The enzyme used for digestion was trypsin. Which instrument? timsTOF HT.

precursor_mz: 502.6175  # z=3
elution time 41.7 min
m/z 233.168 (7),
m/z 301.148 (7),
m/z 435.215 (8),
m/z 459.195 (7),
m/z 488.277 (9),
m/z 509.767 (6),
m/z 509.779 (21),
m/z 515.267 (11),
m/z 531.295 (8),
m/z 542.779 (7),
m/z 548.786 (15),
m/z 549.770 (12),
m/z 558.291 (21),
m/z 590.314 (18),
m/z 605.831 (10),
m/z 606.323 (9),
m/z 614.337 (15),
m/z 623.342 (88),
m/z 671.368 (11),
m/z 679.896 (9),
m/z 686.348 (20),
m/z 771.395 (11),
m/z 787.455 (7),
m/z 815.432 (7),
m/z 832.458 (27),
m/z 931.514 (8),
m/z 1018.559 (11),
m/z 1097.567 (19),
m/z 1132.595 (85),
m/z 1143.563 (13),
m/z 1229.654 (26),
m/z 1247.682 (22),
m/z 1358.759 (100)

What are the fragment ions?
233.168 = a2 | 301.148 = int NSV | 509.779 = y9(2+) | 558.291 = b5-NH3 | 590.314 = y5 | 614.337 = y11-H2O(2+) | 623.342 = y11(2+) | 671.368 = b12-H2O(2+) | 679.896 = y12(2+) | 771.395 = b7-NH3 | 815.432 = y7-NH3 | 832.458 = y7 | 931.514 = y8 | 1018.559 = y9 | 1132.595 = y10 | 1143.563 = b10-NH3 | 1358.759 = y12

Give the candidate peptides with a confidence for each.
FLLNSVNKDEAKK - 0.99